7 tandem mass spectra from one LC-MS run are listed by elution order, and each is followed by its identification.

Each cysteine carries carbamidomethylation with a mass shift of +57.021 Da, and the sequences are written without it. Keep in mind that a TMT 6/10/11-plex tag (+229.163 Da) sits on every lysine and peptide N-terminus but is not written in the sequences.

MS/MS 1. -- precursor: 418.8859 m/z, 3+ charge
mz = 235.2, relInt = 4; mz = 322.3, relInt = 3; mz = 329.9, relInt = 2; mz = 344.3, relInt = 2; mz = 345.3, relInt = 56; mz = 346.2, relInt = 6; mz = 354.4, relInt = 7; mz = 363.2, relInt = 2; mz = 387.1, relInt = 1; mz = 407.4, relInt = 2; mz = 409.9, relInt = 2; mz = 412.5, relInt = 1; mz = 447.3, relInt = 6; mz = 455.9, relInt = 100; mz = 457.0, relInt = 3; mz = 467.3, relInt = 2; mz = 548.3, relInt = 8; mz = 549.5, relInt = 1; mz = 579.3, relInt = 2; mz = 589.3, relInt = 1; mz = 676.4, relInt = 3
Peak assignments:
m/z 322.3: y2
m/z 548.3: y4
m/z 676.4: y5
m/z 407.4: y6^2+
m/z 455.9: y7^2+
m/z 345.3: b1
m/z 579.3: b3
m/z 354.4: b4^2+
m/z 549.5: y4 isotope
Candidate peptides:
- DPHQPEFR, 99%
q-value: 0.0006

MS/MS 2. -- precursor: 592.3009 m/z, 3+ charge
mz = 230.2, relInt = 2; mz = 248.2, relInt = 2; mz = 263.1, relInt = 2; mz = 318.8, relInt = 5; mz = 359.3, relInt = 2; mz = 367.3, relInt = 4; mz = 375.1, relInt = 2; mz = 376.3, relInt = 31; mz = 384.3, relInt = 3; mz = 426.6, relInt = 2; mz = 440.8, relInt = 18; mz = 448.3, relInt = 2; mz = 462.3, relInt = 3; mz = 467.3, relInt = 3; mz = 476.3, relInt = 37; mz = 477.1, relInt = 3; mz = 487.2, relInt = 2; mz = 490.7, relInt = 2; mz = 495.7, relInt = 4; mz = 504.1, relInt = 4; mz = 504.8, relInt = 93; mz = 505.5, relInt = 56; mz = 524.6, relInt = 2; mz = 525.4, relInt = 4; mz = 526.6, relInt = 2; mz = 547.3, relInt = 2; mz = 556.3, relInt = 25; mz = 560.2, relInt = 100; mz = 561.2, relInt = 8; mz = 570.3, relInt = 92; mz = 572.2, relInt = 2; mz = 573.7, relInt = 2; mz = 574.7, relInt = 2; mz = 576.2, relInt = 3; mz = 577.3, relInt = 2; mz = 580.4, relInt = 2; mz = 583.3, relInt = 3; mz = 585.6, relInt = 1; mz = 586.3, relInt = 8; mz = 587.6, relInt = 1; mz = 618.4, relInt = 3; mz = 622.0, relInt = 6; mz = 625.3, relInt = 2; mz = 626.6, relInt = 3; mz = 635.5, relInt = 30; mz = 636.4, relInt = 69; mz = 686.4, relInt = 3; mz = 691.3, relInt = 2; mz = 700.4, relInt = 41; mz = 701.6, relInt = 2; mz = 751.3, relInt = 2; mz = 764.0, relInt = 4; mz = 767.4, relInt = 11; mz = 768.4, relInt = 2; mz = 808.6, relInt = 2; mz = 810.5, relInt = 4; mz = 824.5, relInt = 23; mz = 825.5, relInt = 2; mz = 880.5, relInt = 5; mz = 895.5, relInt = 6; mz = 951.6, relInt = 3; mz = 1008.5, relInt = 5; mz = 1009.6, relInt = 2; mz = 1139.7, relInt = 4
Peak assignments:
m/z 376.3: y1
m/z 505.5: y2
m/z 636.4: y3
m/z 318.8: y3^2+
m/z 767.4: y4
m/z 384.3: y4^2+
m/z 824.5: y5
m/z 895.5: y6
m/z 367.3: b1
m/z 525.4: b3
m/z 751.3: b5
m/z 880.5: b6
m/z 440.8: b6^2+
m/z 951.6: b7
m/z 476.3: b7^2+
m/z 1008.5: b8
m/z 504.8: b8^2+
m/z 1139.7: b9
m/z 570.3: b9^2+
m/z 635.5: b10^2+
m/z 700.4: b11^2+
m/z 618.4: y3-18
m/z 467.3: b7-18^2+
m/z 768.4: y4 isotope
m/z 825.5: y5 isotope
m/z 1009.6: b8 isotope
Candidate peptides:
- HTGPEEAGMMEK, 99%
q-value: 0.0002
Protein: Chaperone DnaJ-domain superfamily protein (PAPYR_4884, A0ABQ8UNL9)
Residues: 220-231

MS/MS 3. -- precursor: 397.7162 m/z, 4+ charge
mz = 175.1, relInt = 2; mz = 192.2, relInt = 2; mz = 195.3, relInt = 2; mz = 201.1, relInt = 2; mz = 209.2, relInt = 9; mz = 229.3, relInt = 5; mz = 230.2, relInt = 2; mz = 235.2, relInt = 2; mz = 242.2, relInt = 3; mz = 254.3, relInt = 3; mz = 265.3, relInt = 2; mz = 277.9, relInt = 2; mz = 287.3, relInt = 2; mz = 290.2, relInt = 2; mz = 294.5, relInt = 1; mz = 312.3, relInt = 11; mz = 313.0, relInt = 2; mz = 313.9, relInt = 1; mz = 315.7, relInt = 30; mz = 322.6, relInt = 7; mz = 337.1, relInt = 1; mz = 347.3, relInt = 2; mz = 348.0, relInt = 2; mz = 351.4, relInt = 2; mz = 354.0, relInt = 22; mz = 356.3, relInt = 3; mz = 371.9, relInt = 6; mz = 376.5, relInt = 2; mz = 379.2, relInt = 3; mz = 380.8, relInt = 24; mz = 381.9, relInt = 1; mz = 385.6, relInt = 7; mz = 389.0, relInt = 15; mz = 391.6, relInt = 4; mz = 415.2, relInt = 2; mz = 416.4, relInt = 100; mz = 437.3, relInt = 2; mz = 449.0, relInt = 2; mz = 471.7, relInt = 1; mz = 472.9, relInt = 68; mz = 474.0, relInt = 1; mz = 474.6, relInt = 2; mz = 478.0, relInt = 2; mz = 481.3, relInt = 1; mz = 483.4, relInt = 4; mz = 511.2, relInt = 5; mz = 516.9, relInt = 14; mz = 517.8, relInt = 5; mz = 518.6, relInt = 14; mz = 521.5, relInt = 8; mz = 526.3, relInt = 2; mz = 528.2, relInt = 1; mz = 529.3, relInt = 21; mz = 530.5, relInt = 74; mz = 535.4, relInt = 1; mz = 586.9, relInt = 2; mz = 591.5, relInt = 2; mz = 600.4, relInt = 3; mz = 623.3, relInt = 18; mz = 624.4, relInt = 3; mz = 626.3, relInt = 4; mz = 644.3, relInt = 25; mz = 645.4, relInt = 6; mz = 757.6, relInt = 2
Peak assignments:
m/z 175.1: y1
m/z 290.2: y2
m/z 389.0: y3
m/z 526.3: y4
m/z 623.3: y5
m/z 312.3: y5^2+
m/z 380.8: y6^2+
m/z 416.4: y7^2+
m/z 472.9: y8^2+
m/z 315.7: y8^3+
m/z 530.5: y9^2+
m/z 354.0: y9^3+
m/z 586.9: y10^2+
m/z 287.3: b1
m/z 529.3: b3
m/z 644.3: b4
m/z 483.4: b7^2+
m/z 600.4: b9^2+
m/z 511.2: b3-18
m/z 626.3: b4-18
m/z 624.4: y5 isotope
m/z 645.4: b4 isotope
Candidate peptides:
- GELDLAHPHVDR, 99%
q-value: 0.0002
Protein: Uncharacterized protein (PAPYR_6354, A0ABQ8UFN8)
Residues: 42-53

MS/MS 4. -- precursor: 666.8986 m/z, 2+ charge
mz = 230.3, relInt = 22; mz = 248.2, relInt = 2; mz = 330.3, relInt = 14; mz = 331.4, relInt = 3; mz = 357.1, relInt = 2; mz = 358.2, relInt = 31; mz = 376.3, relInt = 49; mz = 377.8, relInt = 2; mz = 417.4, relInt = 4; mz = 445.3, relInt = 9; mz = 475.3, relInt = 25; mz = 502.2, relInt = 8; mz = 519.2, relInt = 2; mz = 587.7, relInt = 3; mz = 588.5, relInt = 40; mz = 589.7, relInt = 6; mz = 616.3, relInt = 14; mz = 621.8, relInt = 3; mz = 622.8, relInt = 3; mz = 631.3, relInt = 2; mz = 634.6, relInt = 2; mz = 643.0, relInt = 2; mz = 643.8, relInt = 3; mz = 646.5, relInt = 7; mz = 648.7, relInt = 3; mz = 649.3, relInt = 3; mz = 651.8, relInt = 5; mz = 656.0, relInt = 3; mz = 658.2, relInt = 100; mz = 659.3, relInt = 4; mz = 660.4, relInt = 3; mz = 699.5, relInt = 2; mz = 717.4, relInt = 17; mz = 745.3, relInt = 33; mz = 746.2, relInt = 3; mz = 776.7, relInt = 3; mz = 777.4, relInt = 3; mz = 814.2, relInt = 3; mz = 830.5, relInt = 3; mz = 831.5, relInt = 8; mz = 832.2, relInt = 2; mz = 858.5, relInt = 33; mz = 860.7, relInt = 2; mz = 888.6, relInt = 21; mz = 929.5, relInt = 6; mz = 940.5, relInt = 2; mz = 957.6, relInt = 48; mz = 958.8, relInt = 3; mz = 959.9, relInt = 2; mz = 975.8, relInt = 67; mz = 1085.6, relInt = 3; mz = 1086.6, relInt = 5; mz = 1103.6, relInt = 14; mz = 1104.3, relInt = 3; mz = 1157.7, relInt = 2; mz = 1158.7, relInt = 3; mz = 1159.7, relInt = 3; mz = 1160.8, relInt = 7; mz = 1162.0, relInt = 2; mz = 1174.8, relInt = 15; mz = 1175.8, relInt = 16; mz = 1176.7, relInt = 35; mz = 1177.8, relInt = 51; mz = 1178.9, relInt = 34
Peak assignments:
m/z 376.3: y1
m/z 475.3: y2
m/z 588.5: y3
m/z 717.4: y4
m/z 831.5: y5
m/z 888.6: y6
m/z 975.8: y7
m/z 358.2: b1
m/z 445.3: b2
m/z 502.2: b3
m/z 616.3: b4
m/z 745.3: b5
m/z 858.5: b6
m/z 957.6: b7
m/z 699.5: y4-18
m/z 940.5: b7-17
m/z 330.3: a1
m/z 417.4: a2
m/z 830.5: a6
m/z 929.5: a7
m/z 658.2: precursor-18^2+
m/z 746.2: b5 isotope
Candidate peptides:
- QSGNELVK, 99%
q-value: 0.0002
Protein: peptidylprolyl isomerase (PAPYR_3706, A0ABQ8UNC5)
Residues: 143-150

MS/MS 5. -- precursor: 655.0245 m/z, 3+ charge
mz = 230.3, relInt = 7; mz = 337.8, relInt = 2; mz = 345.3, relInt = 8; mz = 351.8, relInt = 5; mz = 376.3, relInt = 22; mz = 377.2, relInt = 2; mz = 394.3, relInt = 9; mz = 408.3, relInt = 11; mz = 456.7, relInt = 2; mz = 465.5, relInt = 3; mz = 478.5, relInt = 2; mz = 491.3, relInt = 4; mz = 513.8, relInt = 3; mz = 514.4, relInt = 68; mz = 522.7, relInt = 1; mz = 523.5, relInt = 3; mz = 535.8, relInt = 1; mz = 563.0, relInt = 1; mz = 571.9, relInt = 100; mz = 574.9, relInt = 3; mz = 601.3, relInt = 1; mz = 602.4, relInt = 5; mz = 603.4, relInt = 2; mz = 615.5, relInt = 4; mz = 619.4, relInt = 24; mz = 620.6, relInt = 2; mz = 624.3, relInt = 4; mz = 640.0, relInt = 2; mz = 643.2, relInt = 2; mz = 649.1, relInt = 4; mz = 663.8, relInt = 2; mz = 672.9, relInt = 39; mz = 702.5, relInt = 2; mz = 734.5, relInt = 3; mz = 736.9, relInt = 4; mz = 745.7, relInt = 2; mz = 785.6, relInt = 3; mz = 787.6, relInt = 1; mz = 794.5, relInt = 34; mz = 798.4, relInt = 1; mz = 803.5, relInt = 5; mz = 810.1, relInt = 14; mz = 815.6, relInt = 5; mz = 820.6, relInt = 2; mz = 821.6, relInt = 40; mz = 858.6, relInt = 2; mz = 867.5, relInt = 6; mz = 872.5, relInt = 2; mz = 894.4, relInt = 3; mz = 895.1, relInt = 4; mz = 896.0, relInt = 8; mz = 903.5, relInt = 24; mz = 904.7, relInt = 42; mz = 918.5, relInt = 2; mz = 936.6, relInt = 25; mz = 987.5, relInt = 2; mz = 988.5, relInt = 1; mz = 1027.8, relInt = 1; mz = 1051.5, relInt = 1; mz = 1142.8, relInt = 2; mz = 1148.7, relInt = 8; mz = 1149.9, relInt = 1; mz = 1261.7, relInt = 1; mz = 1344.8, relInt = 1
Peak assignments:
m/z 376.3: y1
m/z 491.3: y2
m/z 619.4: y3
m/z 734.5: y4
m/z 821.6: y5
m/z 936.6: y6
m/z 1051.5: y7
m/z 1148.7: y8
m/z 574.9: y8^2+
m/z 1261.7: y9
m/z 810.1: y10^2+
m/z 345.3: b1
m/z 351.8: b2^2+
m/z 815.6: b3
m/z 408.3: b3^2+
m/z 514.4: b5^2+
m/z 571.9: b6^2+
m/z 615.5: b7^2+
m/z 672.9: b8^2+
m/z 736.9: b9^2+
m/z 794.5: b10^2+
m/z 602.4: y3-17
m/z 803.5: y5-18
m/z 785.6: b10-18^2+
m/z 649.1: precursor-18^3+
m/z 377.2: y1 isotope
m/z 603.4: y3-17 isotope
m/z 1149.9: y8 isotope
Candidate peptides:
- DKLPDDSDQDK, 99%
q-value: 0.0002
Protein: Vacuolar protein sorting-associated protein 35 (PAPYR_12477, A0ABQ8U1U7)
Residues: 173-183

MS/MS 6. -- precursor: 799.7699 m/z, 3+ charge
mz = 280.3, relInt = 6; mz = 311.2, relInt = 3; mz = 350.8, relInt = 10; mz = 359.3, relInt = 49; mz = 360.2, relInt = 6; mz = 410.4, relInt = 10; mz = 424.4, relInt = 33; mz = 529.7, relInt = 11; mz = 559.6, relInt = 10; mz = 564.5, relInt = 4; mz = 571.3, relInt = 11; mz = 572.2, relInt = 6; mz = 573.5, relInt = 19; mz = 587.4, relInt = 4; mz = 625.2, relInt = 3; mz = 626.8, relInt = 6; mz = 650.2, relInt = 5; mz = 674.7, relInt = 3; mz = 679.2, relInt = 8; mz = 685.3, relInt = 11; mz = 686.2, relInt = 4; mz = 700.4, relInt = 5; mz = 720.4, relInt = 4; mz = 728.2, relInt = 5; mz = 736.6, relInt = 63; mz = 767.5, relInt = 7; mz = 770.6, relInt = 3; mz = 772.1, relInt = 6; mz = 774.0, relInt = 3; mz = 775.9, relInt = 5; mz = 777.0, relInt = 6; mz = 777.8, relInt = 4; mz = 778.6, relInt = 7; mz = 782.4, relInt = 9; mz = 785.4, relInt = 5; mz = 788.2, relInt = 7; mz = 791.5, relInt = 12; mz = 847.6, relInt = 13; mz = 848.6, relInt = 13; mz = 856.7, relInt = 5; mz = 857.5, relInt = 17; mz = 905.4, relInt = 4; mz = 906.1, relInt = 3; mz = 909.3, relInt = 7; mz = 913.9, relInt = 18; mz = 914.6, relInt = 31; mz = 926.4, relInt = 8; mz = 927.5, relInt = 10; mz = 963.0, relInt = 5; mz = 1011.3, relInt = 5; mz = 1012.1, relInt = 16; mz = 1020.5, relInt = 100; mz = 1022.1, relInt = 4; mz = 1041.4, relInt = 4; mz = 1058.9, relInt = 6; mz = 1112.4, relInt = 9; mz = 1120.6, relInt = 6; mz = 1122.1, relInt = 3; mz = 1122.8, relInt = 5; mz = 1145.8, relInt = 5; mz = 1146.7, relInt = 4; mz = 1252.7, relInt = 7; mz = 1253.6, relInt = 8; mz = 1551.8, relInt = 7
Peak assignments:
m/z 359.3: y3
m/z 571.3: y5
m/z 685.3: y6
m/z 926.4: y8
m/z 1041.4: y9
m/z 1252.7: y11
m/z 626.8: y11^2+
m/z 775.9: y14^2+
m/z 906.1: y16^2+
m/z 587.4: b1
m/z 700.4: b2
m/z 350.8: b2^2+
m/z 847.6: b3
m/z 424.4: b3^2+
m/z 529.7: b5^2+
m/z 1145.8: b6
m/z 573.5: b6^2+
m/z 736.6: b9^2+
m/z 913.9: b12^2+
m/z 1020.5: b14^2+
m/z 1112.4: b16^2+
m/z 791.5: b10-18^2+
m/z 559.6: a1
m/z 360.2: y3 isotope
m/z 686.2: y6 isotope
m/z 1146.7: b6 isotope
Candidate peptides:
- KLFPNSPNDQLNPDPSR, 99%
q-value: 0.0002
Protein: Membrane-bound O-acyltransferase family MBOAT protein (PAPYR_2729, A0ABQ8UVV3)
Residues: 91-107

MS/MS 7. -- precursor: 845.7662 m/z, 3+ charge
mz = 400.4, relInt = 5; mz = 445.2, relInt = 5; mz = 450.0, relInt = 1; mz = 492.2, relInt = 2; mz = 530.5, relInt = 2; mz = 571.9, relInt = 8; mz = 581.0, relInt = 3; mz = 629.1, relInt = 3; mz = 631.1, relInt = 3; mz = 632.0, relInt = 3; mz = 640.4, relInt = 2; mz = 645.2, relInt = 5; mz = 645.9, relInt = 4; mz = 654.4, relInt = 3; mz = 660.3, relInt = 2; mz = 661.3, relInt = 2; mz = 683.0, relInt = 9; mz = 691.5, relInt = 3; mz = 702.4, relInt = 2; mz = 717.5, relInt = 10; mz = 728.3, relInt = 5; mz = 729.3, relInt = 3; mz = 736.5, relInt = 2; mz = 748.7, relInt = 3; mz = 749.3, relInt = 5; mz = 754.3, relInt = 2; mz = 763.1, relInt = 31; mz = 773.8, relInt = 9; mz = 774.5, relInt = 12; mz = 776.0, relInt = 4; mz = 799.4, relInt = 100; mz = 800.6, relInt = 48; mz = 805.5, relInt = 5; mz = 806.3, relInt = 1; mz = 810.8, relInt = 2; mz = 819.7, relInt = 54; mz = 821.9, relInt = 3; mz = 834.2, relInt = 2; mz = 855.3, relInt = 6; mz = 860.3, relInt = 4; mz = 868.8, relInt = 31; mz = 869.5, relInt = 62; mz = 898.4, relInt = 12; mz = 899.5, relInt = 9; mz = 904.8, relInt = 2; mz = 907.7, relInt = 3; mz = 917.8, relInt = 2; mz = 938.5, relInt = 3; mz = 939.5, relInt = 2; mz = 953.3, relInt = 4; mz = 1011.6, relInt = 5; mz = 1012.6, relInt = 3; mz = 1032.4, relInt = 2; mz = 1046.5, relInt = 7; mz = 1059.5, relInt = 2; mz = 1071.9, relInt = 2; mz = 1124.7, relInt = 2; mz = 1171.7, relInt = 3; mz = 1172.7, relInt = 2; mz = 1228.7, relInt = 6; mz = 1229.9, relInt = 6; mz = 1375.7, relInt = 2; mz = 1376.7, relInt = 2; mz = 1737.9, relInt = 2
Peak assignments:
m/z 445.2: y4
m/z 631.1: y5
m/z 702.4: y6
m/z 898.4: y8
m/z 1011.6: y9
m/z 1171.7: y10
m/z 1228.7: y11
m/z 1375.7: y12
m/z 492.2: b2
m/z 629.1: b3
m/z 728.3: b4
m/z 1059.5: b7
m/z 581.0: b8^2+
m/z 654.4: b9^2+
m/z 683.0: b10^2+
m/z 763.1: b11^2+
m/z 819.7: b12^2+
m/z 953.3: b15^2+
m/z 571.9: b8-18^2+
m/z 799.4: y7 or b5
m/z 868.8: y15^2+ or b13^2+
m/z 729.3: b4 isotope
m/z 899.5: y8 isotope
m/z 1012.6: y9 isotope
m/z 1172.7: y10 isotope
m/z 1376.7: y12 isotope
Candidate peptides:
- FDHVAPYTFGCLVPAWGVNR, 99%
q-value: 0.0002
Protein: TLC domain (PAPYR_1922, A0ABQ8UTV7)
Residues: 176-195

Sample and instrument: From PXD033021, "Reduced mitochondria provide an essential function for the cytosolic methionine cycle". Organism(s): Paratrimastix pyriformis. Digested with trypsin. The mass spectrometer used was Orbitrap Fusion, with CID as the fragmentation method. Fragment tolerance: 0.5 m/z.